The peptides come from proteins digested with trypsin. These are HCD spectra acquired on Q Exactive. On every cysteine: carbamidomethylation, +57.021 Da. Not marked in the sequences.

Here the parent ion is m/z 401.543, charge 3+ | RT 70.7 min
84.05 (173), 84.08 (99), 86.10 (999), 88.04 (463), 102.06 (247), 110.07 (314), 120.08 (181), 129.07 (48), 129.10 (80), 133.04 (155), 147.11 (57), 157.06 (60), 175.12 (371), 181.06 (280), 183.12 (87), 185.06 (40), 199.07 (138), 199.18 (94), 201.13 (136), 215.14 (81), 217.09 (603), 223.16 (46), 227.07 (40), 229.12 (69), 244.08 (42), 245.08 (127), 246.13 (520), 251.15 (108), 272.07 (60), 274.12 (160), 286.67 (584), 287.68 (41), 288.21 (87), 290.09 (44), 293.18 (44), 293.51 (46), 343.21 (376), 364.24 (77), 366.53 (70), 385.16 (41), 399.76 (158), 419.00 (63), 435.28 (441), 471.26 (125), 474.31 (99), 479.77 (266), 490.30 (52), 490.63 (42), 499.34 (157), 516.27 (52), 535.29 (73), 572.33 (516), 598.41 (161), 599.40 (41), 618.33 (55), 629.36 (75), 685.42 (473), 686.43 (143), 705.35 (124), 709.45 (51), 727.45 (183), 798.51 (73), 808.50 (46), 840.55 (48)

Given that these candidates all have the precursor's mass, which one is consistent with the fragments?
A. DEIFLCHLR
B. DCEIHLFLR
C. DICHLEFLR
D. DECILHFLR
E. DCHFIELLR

Chosen: D (DECILHFLR). Number of matched b and y ions: 4 for A, 6 for B, 4 for C, 10 for D and 2 for E.

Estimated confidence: almost certain, 99%
What each peak is: 84.05 is immonium E-H2O; 86.10 is immonium L/I; 88.04 is a(1); 102.06 is immonium E; 110.07 is immonium H; 120.08 is immonium F; 133.04 is immonium C(cam); 175.12 is y(1); 217.09 is a(2); 223.16 is internal LH-CO; 227.07 is b(2)-H2O; 245.08 is b(2); 246.13 is internal CI-CO; 251.15 is internal LH; 272.07 is internal EC-H2O; 274.12 is internal CI; 286.67 is y(4)^2+; 288.21 is y(2); 290.09 is internal EC; 343.21 is y(5)^2+; 364.24 is internal ILH; 399.76 is y(6)^2+; 435.28 is y(3); 471.26 is y(7)-NH3^2+; 479.77 is y(7)^2+; 535.29 is y(8)-H2O^2+; 572.33 is y(4); 685.42 is y(5); 798.51 is y(6)